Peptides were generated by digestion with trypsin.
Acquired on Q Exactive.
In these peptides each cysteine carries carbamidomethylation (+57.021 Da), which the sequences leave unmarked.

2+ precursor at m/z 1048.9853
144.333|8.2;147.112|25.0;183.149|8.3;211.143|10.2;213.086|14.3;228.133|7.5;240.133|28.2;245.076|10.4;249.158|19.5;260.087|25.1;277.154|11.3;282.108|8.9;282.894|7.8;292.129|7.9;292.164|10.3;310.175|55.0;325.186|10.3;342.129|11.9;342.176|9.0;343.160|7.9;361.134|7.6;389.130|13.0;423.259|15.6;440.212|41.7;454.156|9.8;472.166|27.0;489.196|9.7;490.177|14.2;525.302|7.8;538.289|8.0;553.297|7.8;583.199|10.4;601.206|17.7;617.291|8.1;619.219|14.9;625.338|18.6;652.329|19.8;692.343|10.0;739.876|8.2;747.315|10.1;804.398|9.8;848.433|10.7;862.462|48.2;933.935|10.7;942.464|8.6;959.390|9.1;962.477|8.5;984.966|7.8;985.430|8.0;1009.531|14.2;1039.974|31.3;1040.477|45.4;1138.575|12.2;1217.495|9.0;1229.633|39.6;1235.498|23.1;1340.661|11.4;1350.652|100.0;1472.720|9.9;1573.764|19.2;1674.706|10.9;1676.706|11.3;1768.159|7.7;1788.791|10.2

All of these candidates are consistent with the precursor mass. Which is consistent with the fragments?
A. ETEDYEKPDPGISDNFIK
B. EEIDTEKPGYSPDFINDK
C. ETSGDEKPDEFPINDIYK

Candidate C: ETSGDEKPDEFPINDIYK.

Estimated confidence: 99%
Labelled peaks: 147.112 (y1+); 183.149 (internal PI-CO); 211.143 (internal PI); 213.086 (b2-H2O+); 228.133 (internal IN); 245.076 (internal DE); 249.158 (internal IY-CO); 260.087 (internal SGD); 277.154 (internal IY); 292.164 (y2-H2O+); 310.175 (y2+); 325.186 (internal PIN); 342.129 (internal PDE); 343.160 (internal IND); 361.134 (internal TSGD); 389.130 (internal SGDE); 423.259 (y3+); 440.212 (internal PIND); 472.166 (b5-H2O+); 489.196 (internal PDEF); 490.177 (b5+); 538.289 (y4+); 553.297 (internal PINDI); 601.206 (b6-H2O+); 619.219 (b6+); 652.329 (y5+); 739.876 (y12++); 747.315 (b7+); 804.398 (y13++); 862.462 (y7+); 933.935 (y16++); 959.390 (b9+); 1009.531 (y8+); 1039.974 (parent-H2O++); 1040.477 (parent-NH3++); 1138.575 (y9+); 1217.495 (b11-H2O+); 1235.498 (b11+); 1350.652 (y11+); 1674.706 (b15+)